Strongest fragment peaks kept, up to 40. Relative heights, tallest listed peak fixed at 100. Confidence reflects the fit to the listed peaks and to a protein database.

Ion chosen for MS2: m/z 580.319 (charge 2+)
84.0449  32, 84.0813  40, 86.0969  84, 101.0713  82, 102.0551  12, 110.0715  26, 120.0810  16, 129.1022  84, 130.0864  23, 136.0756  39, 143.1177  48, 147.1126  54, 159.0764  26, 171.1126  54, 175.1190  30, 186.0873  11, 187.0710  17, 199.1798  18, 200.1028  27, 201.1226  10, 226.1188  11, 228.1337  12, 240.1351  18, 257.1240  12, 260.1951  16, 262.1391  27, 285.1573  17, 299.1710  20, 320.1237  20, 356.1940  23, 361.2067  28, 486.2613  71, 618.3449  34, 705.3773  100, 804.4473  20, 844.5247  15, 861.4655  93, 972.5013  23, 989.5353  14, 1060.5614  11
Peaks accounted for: [(84.0449, "immonium Q-NH3"), (84.0813, "immonium K-NH3"), (86.0969, "immonium L/I"), (101.0713, "immonium Q"), (129.1022, "y1-H2O"), (130.0864, "y1-NH3"), (143.1177, "a2"), (147.1126, "y1"), (171.1126, "b2"), (186.0873, "internal QG"), (200.1028, "internal AQ"), (201.1226, "internal SI"), (257.1240, "internal AQG"), (262.1391, "y2"), (285.1573, "internal QGV"), (299.1710, "b3"), (356.1940, "b4"), (361.2067, "y3"), (486.2613, "y10-H2O++"), (618.3449, "y6"), (705.3773, "y7"), (804.4473, "y8"), (861.4655, "y9"), (972.5013, "y10-NH3"), (1060.5614, "y11")]
Top hit: VAQGVSGSIVDK
Certainty: 0.99
Formula: C49H86N14O18 | Calculated mass: 1158.6245 Da | Intensity explained: 78% | Backbone bonds with an ion: 9 of 11 | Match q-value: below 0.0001 | Source protein: Inosine-5'-monophosphate dehydrogenase (A0A7M7T9R4) | Position in protein: 449-460 | Order taken from the database: G7-I9

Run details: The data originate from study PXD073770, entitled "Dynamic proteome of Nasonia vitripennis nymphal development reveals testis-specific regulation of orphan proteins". Source species: Nasonia vitripennis. Digestion protease: trypsin. The instrument used was Q Exactive HF.